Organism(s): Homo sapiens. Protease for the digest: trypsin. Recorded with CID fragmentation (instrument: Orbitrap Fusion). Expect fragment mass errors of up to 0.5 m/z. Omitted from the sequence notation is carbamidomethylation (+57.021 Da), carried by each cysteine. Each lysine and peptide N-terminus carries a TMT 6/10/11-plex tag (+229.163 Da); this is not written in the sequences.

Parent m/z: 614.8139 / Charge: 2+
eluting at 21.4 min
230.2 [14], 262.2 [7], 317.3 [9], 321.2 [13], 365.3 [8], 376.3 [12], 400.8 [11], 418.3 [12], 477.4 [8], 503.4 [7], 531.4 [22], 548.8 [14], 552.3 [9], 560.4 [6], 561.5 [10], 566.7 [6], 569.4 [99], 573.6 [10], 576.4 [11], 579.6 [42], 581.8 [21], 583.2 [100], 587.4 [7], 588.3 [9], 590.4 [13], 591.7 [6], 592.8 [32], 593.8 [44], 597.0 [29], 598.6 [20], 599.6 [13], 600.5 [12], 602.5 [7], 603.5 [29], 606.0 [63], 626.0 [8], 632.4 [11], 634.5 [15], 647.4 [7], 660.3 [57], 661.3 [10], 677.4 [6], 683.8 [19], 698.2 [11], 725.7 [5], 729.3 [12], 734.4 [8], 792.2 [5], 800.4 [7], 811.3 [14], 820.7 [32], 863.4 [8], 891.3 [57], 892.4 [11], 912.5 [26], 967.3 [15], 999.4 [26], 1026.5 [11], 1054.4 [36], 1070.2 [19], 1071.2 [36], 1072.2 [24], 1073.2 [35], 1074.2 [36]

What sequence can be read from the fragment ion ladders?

The precursor sits at m/z 614.8139 with charge 2+, so the neutral mass is 1227.613 Da.

y fragments, read from the C-terminus, starting with one water and one proton (19.018):
y? 569.4: +550.4 = an open gap
y? 698.2: +128.8 = E
y? 811.3: +113.1 = L/I
y? 912.5: +101.2 = T
Intact peptide (MH+) less the final y ion: 316.1 = S with the terminal +229.16

b series, reading in from the N-terminus, initial value a proton (1.007):
b1 317.3: +316.3 = S with the terminal +229.16
b2 418.3: +101.0 = T
b3 531.4: +113.1 = L/I
b4 660.3: +128.9 = E
b5 820.7: +160.4 = C(+57.02)
b6 891.3: +70.6 = A
b7 1054.4: +163.1 = Y
From the last b ion to the whole peptide (MH+, less water): 156.2 = R

The matching sequence is STLECAYR, which has a calculated mass of 1227.612 Da. Telling L from I takes more than these masses.

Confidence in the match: very strong
Matched peaks: y4 569.4, parent-H2O++ 606.0, b4 660.3, b6 891.3, b7 1054.4, b5 820.7, y7 912.5, b3 531.4, y6 811.3, y2-NH3 321.2, b2 418.3, y5 698.2, b6 13C 892.4, b4 13C 661.3, b1 317.3, y4-NH3 552.3, a3 503.4